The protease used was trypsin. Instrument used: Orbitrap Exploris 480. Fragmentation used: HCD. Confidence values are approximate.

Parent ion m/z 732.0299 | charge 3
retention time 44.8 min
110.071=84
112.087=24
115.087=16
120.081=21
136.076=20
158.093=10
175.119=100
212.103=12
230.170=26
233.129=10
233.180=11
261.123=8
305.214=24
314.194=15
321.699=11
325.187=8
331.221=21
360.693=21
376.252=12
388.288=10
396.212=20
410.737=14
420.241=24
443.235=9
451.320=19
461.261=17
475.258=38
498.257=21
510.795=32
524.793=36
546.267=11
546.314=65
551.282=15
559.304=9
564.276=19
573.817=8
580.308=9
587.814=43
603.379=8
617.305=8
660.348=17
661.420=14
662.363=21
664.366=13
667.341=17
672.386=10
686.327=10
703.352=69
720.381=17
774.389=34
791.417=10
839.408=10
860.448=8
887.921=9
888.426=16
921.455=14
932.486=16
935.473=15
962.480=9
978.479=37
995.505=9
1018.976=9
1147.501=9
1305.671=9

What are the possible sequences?
* [TMTpro]-DMIREVC[Trioxidation]GFAPYERR - 90%

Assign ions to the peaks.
[(112.087, "immonium R-NH3"), (120.081, "immonium F"), (136.076, "immonium Y"), (158.093, "y1-NH3"), (175.119, "y1"), (233.129, "int(PY-CO)"), (261.123, "int(PY)"), (305.214, "whole tag"), (314.194, "y2-NH3"), (331.221, "y2"), (360.693, "y5^2"), (396.212, "y6^2"), (410.737, "b4^2"), (420.241, "b1"), (443.235, "y3-NH3"), (475.258, "b5^2"), (498.257, "y8^2"), (524.793, "b6^2"), (546.267, "int(PYER)"), (551.282, "b2"), (664.366, "b3"), (703.352, "y5-NH3"), (720.381, "y5"), (774.389, "y6-NH3"), (791.417, "y6"), (887.921, "y14^2"), (888.426, "y14^2 isotope"), (921.455, "y7-NH3"), (932.486, "b5-NH3"), (978.479, "y8-NH3"), (995.505, "y8")]

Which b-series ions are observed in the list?
b1, b2, b3, b4, b5 and b6.

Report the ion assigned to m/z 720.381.
Peak m/z 720.381 -> y5: the last 5 residues (PYERR), charge 1+.

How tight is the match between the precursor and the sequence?
Referenced to the computed m/z of 732.0283, the error is +2.2 ppm.